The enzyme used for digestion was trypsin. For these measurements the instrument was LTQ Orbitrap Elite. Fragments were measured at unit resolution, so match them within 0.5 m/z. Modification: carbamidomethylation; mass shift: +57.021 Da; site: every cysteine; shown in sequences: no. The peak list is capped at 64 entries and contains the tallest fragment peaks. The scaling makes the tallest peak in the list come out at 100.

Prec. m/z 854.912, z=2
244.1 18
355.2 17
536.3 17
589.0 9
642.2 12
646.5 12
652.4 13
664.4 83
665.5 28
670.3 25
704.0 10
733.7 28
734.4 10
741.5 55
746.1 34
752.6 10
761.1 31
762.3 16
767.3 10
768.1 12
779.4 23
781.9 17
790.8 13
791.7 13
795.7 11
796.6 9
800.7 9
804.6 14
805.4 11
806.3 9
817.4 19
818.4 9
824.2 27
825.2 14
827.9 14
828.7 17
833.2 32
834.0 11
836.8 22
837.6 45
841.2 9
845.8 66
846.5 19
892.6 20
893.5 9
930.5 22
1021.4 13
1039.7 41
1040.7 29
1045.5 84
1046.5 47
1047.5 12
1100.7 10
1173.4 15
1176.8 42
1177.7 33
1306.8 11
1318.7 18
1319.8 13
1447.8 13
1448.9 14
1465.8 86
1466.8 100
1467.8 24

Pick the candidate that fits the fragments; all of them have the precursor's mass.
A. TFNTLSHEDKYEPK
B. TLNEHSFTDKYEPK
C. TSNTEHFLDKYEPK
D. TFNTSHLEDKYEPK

The answer is TSNTEHFLDKYEPK, option C. The b and y ions that match come to 11 for A, 11 for B, 19 for C and 12 for D.

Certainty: near certain
Explained peaks:
244.1	y2
536.3	y4
589.0	y9^2+
646.5	y5-18
652.4	b6-18
664.4	y5
665.5	y5 isotope
670.3	b6
704.0	y11^2+
733.7	b12^2+
761.1	y12^2+
779.4	y6
781.9	b13^2+
804.6	y13^2+
817.4	b7
818.4	b7 isotope
845.8	precursor-18^2+
892.6	y7
893.5	y7 isotope
930.5	b8
1039.7	y8
1040.7	y8 isotope
1045.5	b9
1046.5	b9 isotope
1176.8	y9
1177.7	y9 isotope
1318.7	b11-18
1319.8	b11-18 isotope
1447.8	b12-18
1465.8	b12